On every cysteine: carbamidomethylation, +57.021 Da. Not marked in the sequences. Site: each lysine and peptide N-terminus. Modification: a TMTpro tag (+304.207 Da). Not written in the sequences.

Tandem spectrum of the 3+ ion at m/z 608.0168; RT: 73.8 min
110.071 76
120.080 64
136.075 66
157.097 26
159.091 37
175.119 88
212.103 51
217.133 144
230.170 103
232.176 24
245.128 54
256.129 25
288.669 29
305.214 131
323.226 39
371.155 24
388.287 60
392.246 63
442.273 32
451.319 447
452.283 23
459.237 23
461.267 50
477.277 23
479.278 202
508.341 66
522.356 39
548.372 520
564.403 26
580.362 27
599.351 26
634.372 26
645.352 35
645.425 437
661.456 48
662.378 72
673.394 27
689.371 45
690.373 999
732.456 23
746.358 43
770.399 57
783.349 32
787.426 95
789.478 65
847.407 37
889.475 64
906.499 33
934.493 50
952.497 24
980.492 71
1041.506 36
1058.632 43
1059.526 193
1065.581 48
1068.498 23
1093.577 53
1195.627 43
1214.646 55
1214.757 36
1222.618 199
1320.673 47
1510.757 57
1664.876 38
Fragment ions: y1 at 451.319, y2 at 548.372, y3 at 645.425, y4 at 732.456, y5 at 789.478, b1 at 392.246, b2 at 479.278, b4 at 690.373, b5 at 787.426, b6 at 934.493, b2-H2O at 461.267, b5-NH3 at 770.399, a4 at 662.378, a6 at 906.499, internal-VG at 157.097, internal-PN at 212.103, internal-PF-CO at 217.133, internal-PF at 245.128, immonium F at 120.080, tag ion at 305.214
Ranked matches:
#1 SSPNPFVGSPPK (confidence 0.99)
Mods: only the fixed ones
Precursor mass error: +0.2 ppm
Cleavages seen: 10 of 11
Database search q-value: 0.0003
Organism: Mus musculus
Observed mass: 1821.029 Da

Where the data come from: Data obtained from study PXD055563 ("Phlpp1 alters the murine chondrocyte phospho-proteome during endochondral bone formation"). Sample organism: Mus musculus. Sample details: material: chondrocytes; extract: total protein (unenriched); fraction: 01. The peptides come from proteins digested with trypsin. The measurements were made on Orbitrap Fusion Lumos.